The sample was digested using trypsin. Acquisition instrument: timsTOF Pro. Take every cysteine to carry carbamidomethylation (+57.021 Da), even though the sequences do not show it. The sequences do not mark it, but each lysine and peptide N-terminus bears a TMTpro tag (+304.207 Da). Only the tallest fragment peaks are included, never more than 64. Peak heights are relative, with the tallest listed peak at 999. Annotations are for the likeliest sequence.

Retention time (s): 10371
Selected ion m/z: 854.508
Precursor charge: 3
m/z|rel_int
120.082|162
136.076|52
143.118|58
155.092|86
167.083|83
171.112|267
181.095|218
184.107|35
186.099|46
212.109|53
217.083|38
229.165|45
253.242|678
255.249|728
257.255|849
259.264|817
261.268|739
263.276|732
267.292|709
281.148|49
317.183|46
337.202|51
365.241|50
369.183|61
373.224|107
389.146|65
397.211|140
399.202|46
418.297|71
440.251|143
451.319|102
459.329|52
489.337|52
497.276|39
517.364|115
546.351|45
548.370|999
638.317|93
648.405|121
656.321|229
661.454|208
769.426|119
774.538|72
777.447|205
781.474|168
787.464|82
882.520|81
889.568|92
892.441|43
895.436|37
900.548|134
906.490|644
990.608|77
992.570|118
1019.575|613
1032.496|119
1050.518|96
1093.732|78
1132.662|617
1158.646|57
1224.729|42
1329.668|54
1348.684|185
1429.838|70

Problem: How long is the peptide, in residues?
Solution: Number of residues: 17.

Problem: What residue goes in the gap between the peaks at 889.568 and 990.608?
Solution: The two peaks differ by 101.040; this matches threonine (T), residue mass 101.048.

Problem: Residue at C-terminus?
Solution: Residue: lysine (K).

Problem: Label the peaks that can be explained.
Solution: y1 (451.32) | y2 (548.37) | y3 (661.45) | y4 (774.54) | y5 (889.57) | y6 (990.61) | b1 (418.30) | b2 (517.36) | b3 (648.41) | b4 (777.45) | b5 (906.49) | b6 (1019.58) | b7 (1132.66) | int. PTLQ (440.25) | int. PTLQTD (656.32)

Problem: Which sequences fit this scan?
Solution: LVMEELLPTLQTDLLPK, probability 0.99